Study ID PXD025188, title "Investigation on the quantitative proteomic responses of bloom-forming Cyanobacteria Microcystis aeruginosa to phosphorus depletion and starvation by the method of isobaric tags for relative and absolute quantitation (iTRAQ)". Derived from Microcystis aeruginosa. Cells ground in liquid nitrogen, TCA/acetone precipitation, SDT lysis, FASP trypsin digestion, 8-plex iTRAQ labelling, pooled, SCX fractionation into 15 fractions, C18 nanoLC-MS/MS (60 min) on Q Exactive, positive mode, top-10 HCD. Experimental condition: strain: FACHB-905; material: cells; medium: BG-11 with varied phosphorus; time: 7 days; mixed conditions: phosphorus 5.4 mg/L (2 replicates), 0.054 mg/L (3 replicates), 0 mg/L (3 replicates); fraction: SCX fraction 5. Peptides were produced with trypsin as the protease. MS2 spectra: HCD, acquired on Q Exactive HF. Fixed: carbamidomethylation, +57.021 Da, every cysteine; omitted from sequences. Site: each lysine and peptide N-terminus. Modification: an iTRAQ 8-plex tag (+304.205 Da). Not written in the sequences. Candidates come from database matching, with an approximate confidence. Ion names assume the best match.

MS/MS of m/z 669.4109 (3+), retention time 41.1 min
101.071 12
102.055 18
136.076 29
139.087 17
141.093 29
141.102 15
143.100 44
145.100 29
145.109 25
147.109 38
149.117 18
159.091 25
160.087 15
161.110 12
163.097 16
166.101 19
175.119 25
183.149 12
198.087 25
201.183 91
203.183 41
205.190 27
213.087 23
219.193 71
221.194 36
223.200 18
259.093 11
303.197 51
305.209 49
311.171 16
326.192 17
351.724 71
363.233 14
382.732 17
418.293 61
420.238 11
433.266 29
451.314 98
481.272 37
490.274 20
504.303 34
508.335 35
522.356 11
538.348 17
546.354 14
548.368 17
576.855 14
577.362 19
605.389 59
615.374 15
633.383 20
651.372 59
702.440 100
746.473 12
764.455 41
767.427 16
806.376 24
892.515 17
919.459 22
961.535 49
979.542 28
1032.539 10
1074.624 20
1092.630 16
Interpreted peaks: 451.314 (y1 +K), 508.335 (y2 +G), 605.389 (y3 +P), 303.197 (y3(2+)), 702.440 (y4 +P), 351.724 (y4(2+)), 433.266 (b1 +Q), 504.303 (b2 +A), 651.372 (b3 +F), 764.455 (b4 +L), 892.515 (b5 +Q), 979.542 (b6 +S), 1092.630 (b7 +L), 961.535 (b6-H2O), 1074.624 (b7-H2O), 101.071 (Imm-Q), 305.209 (tag ion)
Putative IDs:
* QAFLQSLIVPPGK [0.99]
Modified residues: only the fixed ones | Elemental formula: C80[13C]14H156N22[15N]2O23 | Calculated monoisotopic mass: 2005.2186 Da | Precursor error: -3.8 ppm | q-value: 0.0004 | Protein match: Polyphosphate kinase-2-related domain-containing protein (MAE_61320, B0JKA0) | Residues: 8-20 | Taxon: Microcystis aeruginosa | Precursor neutral mass: 2005.211 Da | Residues whose order the peaks leave open: I8-V9